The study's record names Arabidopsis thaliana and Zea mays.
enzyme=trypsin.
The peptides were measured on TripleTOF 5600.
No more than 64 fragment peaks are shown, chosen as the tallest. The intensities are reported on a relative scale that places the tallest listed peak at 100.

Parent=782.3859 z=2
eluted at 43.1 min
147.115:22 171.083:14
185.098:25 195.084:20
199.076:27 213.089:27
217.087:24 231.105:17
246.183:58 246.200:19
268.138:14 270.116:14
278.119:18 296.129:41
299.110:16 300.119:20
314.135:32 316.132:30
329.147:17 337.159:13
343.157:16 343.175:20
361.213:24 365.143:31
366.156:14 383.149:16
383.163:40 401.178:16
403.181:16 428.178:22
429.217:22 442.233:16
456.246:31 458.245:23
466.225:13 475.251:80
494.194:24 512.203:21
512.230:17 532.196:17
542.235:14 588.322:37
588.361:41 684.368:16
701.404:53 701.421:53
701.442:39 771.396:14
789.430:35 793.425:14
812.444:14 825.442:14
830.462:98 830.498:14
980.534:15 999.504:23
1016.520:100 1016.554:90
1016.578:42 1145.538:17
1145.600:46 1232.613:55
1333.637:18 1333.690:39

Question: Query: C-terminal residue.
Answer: Lysine (K)

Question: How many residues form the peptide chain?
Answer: A total of 13 residues.

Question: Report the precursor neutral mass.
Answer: Neutral mass = 2 × (m/z − 1.00728) = 1562.757 Da.

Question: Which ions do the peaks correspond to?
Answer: y1 +K (147.115) | y2 +V (246.183) | y3 +D (361.213) | y4 +N (475.251) | y5 +L (588.322) | y6 +L (701.421) | y7 +E (830.462) | y8 +W (1016.554) | y9 +E (1145.600) | y10 +S (1232.613) | y11 +T (1333.637) | b2 +ET (231.105) | y4-NH3 (458.245) | y6-NH3 (684.368) | y7-H2O (812.444) | y8-NH3 (999.504) | b2-H2O (213.089) | b3-H2O (314.135) | b4-H2O (401.178) | int(NDV) (329.147) | int(LND) (343.157) | int(WEL) (429.217) | int(LNDV) (442.233) | int(LLND) (456.246)

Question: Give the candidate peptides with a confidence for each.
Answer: ETTSEWELLNDVK (confidence 99%)

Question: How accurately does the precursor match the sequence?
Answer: Theory gives m/z 782.3805; the error is then +6.9 ppm.